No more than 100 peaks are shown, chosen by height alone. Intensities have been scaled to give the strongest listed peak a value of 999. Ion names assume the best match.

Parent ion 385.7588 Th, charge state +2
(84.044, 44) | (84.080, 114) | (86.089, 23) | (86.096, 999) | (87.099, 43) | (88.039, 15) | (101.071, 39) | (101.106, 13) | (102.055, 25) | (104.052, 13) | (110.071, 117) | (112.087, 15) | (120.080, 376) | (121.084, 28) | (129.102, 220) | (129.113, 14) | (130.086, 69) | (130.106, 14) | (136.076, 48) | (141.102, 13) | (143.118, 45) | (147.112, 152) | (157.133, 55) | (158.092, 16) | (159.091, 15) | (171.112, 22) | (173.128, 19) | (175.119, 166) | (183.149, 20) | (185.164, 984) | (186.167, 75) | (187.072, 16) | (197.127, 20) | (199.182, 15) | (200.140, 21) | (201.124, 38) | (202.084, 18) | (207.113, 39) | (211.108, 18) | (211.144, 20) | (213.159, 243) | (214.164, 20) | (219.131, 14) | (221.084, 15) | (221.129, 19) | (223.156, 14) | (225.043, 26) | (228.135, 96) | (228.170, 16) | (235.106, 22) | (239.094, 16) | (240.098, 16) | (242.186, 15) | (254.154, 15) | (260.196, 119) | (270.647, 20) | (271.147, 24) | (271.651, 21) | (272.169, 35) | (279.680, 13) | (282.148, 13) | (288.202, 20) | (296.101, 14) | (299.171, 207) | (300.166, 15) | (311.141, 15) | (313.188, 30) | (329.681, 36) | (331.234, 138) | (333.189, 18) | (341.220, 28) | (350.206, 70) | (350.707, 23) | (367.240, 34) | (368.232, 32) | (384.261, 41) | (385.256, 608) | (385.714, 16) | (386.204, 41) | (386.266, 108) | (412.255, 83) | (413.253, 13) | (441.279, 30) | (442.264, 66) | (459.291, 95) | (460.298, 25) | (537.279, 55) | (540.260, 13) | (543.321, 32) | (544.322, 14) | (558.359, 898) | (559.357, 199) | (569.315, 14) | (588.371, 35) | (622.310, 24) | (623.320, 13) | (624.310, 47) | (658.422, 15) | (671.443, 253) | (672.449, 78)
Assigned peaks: y1 = 147.112, y2 = 260.196, y3 = 331.234, y4 = 459.291, y5 = 558.359, y5 2+ = 279.680, y6 = 671.443, b2 = 213.159, y1-H2O = 129.102, y1-NH3 = 130.086, y2-H2O = 242.186, y4-H2O = 441.279, y4-NH3 = 442.264, a2 = 185.164, internal VQ-CO = 200.140, internal VQ = 228.135, internal VQA = 299.171, internal QAL = 313.188, internal IVQ = 341.220, internal IVQA = 412.255, imm. Q-NH3 = 84.044, imm. K-NH3 = 84.080, imm. L/I = 86.096, imm. Q = 101.071, imm. K = 101.106, imm. L/I M+1 = 87.099, y1-H2O M+1 = 130.106, a2 M+1 = 186.167, b2 M+1 = 214.164, y4 M+1 = 460.298, y5 M+1 = 559.357, y6 M+1 = 672.449
Proposed sequence: VIVQALK 0.80 or VLVQAIK 0.15
The I/L forms fit the peaks equally well.
Measured neutral mass: 769.503 Da

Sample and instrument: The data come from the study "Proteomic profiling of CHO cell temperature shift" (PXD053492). Sample species: Cricetulus griseus. Sample conditions: strain: CHO-K1 (monoclonal antibody producing); material: cells; medium: SFM-II; treatment: temperature shift to 31 °C. Proteins were digested with trypsin. For these measurements the instrument was Orbitrap Eclipse and fragmentation was done by HCD.